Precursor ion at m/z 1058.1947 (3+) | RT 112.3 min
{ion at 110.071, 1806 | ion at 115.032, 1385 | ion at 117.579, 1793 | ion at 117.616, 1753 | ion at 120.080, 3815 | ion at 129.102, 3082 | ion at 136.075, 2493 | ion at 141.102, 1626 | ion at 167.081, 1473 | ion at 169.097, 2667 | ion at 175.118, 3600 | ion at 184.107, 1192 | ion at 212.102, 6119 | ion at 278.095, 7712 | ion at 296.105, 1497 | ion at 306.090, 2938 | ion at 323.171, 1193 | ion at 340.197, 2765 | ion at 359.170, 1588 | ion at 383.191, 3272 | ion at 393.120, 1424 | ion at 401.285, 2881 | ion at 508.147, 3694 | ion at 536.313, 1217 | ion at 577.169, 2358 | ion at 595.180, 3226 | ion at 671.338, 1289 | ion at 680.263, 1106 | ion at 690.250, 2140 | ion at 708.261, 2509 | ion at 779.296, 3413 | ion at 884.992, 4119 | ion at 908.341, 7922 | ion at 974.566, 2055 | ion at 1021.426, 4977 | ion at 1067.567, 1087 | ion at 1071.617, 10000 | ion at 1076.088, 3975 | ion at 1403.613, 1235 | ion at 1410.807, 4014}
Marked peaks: no ion series assigned
Sequence: none found

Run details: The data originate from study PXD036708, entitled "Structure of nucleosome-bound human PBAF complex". Biological source: Homo sapiens. The peptides result from digestion with trypsin. The mass spectrometer used was Q Exactive, with HCD as the fragmentation method.